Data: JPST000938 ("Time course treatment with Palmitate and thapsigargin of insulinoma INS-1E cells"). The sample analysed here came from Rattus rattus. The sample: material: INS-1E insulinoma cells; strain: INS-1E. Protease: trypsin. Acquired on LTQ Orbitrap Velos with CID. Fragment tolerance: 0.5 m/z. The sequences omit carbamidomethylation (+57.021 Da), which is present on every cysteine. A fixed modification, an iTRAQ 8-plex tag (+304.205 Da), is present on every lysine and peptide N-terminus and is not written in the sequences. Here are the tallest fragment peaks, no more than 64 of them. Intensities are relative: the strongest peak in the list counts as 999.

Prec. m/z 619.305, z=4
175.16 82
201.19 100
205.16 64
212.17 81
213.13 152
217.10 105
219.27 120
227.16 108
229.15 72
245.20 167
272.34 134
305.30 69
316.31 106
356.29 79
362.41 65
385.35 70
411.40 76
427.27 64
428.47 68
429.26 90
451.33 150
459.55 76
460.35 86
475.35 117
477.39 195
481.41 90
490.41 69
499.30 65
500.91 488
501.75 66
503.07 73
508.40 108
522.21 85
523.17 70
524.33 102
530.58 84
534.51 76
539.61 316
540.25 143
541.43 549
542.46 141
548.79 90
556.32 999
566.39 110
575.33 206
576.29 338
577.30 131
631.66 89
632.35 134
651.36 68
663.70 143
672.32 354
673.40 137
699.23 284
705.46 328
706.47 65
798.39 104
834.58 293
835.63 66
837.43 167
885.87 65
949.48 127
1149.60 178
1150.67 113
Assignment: GDVEEDEAIPDSEQDIRPR
Chance of being right: 99%
PTMs: only the fixed ones
Molecular formula: C95[13C]7H164N29[15N]O41
Monoisotopic mass: 2473.1875 Da
Share of listed intensity explained: 36%
Bond coverage: 12 of 18
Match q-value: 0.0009
Protein: Transportin-1 (Tnpo1, F1LQP9)
Precursor neutral mass: 2473.191 Da
Ions assigned: y1 175.16 | y2 272.34 | b1 362.41 | y3-NH3 411.40 | y3 428.47 | b2 477.39 | y8²⁺ 500.91 | y4 541.43 | y4 iso1 542.46 | b3 576.29 | b3 iso1 577.30 | y11²⁺ 663.70 | b4 705.46 | b4 iso1 706.47 | b5 834.58 | b5 iso1 835.63 | b6 949.48 | b8 1149.60